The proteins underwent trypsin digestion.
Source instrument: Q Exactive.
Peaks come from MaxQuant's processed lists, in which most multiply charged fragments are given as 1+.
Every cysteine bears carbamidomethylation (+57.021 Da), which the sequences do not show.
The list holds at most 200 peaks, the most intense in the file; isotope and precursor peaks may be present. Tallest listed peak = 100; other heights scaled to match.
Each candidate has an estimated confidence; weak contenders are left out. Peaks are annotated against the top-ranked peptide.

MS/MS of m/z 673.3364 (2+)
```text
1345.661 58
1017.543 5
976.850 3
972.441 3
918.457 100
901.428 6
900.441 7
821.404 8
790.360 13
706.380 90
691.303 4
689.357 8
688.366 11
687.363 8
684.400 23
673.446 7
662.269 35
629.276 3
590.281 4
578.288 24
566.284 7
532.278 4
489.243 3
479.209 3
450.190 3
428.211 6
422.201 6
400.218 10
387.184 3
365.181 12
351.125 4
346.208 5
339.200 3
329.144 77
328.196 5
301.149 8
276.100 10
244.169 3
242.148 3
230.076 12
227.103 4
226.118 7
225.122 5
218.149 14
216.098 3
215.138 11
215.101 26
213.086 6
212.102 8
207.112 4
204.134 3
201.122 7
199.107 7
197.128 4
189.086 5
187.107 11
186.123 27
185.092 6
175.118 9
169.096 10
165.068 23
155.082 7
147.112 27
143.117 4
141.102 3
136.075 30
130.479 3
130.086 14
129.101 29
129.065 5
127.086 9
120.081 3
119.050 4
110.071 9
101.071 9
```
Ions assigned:
| m/z | ion |
|---|---|
| 147.112 | y1 +K |
| 218.149 | y2 +A |
| 346.208 | y3 +Q |
| 684.400 | y6 +PQL |
| 821.404 | y7 +D(+21.98) |
| 918.457 | y8 +P |
| 566.284 | y10^2+ +NV |
| 215.101 | b2 +VD |
| 329.144 | b3 +N |
| 428.211 | b4 +V |
| 662.269 | b6 +PD(+21.98) |
| 129.101 | y1-H2O |
| 130.086 | y1-NH3 |
| 201.122 | y2-NH3 |
| 328.196 | y3-H2O |
| 900.441 | y8-H2O |
| 901.428 | y8-NH3 |
| 187.107 | a2 |
| 301.149 | a3 |
| 400.218 | a4 |
| 1345.661 | p |
| 197.128 | int VP |
| 226.118 | int PQ |
| 230.076 | int DN |
| 242.148 | int QL |
| 339.200 | int PQL |
| 101.071 | imm(Q) |
Peptide matches:
  VDNVPDPQLQAK with a sodium ion in place of a proton (+21.982 Da) (unlocalised) (confidence 90%)
Measured neutral mass: 1344.658 Da